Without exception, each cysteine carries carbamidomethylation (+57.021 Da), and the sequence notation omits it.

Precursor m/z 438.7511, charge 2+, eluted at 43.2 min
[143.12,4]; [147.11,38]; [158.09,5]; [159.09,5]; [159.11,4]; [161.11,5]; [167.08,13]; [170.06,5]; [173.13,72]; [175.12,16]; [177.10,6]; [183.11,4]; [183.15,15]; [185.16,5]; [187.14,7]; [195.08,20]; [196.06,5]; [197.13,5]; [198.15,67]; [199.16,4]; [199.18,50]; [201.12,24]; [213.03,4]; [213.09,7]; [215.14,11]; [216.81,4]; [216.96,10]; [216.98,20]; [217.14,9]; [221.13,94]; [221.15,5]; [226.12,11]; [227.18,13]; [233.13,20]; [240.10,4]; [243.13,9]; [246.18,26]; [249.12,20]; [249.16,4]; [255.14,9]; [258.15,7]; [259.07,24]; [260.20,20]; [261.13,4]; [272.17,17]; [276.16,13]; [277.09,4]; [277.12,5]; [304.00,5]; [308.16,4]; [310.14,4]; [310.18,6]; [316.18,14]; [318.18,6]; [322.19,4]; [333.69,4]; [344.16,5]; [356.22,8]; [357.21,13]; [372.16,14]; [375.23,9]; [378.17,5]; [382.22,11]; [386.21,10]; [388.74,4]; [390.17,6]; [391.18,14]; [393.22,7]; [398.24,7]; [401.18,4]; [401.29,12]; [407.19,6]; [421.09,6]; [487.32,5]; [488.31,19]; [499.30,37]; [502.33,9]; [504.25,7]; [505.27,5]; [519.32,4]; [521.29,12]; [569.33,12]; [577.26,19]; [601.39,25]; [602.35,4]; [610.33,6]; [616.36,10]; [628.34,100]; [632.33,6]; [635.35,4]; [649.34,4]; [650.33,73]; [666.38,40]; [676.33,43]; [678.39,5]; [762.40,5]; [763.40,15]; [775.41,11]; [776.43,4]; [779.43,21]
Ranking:
- LIEQAFR: 50%
- LLEQAFR: 50%
Leucine and isoleucine cannot be told apart here.
Observed mass: 875.488 Da
Fragment ions (best match): 158.09 = y(1)-NH3; 175.12 = y(1); 199.18 = a(2); 227.18 = b(2); 322.19 = y(2); 356.22 = b(3); 393.22 = y(3); 504.25 = y(4)-NH3; 521.29 = y(4); 650.33 = y(5); 763.40 = y(6)

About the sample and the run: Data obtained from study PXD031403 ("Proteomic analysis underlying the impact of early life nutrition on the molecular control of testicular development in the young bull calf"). Sample: Bos taurus. Conditions of this sample: material: testes parenchyma. Protease: trypsin. Spectra were recorded on Q Exactive using HCD fragmentation.